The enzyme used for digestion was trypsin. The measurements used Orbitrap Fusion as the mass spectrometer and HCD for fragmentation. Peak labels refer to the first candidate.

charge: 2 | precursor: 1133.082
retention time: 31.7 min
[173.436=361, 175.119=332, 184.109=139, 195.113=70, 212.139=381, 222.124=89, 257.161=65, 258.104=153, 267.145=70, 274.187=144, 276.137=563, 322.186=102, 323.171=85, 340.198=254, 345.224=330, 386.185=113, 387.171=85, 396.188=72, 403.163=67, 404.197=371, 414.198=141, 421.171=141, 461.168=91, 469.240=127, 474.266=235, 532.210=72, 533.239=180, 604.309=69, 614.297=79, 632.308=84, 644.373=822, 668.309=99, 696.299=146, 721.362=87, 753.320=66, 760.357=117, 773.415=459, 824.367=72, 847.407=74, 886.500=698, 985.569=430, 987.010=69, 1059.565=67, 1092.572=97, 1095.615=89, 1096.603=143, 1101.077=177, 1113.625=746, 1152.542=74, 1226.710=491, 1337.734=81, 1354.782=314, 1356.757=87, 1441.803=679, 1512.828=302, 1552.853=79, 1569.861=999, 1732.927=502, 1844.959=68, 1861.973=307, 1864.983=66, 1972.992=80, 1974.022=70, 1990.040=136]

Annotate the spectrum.
175.119 y1; 274.187 y2; 345.224 y3; 474.266 y4; 644.373 y6; 773.415 y7; 886.500 y8; 985.569 y9; 1113.625 y10; 1226.710 y11; 1354.782 y12; 1441.803 y13; 1512.828 y14; 1569.861 y15; 1732.927 y16; 1861.973 y17; 1990.040 y18; 1059.565 y19 2+; 276.137 b2; 404.197 b3; 533.239 b4; 696.299 b5; 753.320 b6; 824.367 b7; 1152.542 b10; 257.161 y2-NH3; 1095.615 y10-H2O; 1096.603 y10-NH3; 1337.734 y12-NH3; 1844.959 y17-NH3; 1972.992 y18-NH3; 987.010 y18-NH3 2+; 212.139 b2-CH4SO; 340.198 b3-CH4SO; 386.185 b3-H2O; 387.171 b3-NH3; 469.240 b4-CH4SO; 632.308 b5-CH4SO; 668.309 a5; 1101.077 precursor-CH4SO 2+; 403.163 int QEY-H2O; 421.171 int QEY

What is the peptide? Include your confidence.
1) M[+15.9949]KQEYGASQIQVLEGLEAVR: 99%

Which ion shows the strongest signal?
The signal at m/z 1569.861 corresponds to y15, namely the last 15 residues (GASQIQVLEGLEAVR), charge 1+.

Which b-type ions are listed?
b2, b3, b4, b5, b6, b7 and b10.

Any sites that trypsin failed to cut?
The number of missed sites is 1: after K2.

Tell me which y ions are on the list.
y1, y2, y3, y4, y6, y7, y8, y9, y10, y11, y12, y13, y14, y15, y16, y17, y18 and y19.